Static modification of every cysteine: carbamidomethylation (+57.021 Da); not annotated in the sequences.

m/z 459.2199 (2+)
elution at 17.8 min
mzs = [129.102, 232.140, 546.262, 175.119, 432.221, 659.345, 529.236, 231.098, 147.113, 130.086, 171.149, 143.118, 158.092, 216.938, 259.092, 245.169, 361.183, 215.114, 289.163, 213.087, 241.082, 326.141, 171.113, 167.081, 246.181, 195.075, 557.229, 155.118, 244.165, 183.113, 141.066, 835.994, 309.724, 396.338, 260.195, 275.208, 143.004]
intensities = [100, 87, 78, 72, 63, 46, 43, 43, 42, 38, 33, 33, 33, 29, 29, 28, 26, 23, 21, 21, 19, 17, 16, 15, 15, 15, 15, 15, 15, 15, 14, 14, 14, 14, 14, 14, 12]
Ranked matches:
1. EELNAEGR (confidence 99%)
Modifications: none; Share of listed intensity explained: 49%; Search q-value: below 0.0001; Source protein: Der GTPase-activating protein YihI (yihI, B4EZM0); Position in protein: 18-25; Order not shown by the fragments: none
Fragment matches: 158.092 -> y1-NH3, 175.119 -> y1, 215.114 -> y2-NH3, 231.098 -> a2, 232.140 -> y2, 241.082 -> b2-H2O, 259.092 -> b2, 361.183 -> y3, 432.221 -> y4, 529.236 -> y5-NH3, 546.262 -> y5, 659.345 -> y6

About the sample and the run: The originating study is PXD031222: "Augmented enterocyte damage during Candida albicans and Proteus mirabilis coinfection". Organisms in this study: Candida albicans and Proteus mirabilis HI4320. The protease here was trypsin. Instrument: Q Exactive HF.